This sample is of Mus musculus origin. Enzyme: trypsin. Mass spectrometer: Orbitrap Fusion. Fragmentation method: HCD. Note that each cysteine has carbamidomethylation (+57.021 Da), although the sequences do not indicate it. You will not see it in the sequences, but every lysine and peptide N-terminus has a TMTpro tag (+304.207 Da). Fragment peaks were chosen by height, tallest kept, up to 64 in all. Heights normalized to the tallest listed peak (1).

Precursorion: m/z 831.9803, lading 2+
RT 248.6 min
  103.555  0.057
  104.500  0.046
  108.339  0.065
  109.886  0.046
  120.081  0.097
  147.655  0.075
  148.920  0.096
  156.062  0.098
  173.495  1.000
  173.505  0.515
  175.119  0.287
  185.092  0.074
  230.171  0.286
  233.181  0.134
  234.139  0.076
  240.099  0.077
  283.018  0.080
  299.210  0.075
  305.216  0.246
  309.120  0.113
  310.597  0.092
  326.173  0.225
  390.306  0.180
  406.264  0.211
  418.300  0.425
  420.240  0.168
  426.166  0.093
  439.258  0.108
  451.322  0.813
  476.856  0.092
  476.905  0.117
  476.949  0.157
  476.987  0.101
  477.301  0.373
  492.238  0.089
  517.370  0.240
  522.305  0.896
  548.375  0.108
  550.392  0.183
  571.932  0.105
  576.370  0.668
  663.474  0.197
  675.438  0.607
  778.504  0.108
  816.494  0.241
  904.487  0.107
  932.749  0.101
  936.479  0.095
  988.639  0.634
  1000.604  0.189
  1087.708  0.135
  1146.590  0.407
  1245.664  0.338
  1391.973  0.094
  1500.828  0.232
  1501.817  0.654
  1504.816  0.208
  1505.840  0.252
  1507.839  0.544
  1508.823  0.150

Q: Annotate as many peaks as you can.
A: {"175.119": "y(1)", "522.305": "y(4)", "904.487": "y(8)", "1146.590": "y(11)", "1245.664": "y(12)", "418.300": "b(1)", "517.370": "b(2)", "816.494": "b(6)", "390.306": "a(1)", "326.173": "PID internal", "120.081": "immonium F", "305.216": "whole tag"}

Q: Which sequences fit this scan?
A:
  LVGGQGPIDSFLR 99%

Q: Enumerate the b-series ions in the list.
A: b1, b2 and b6.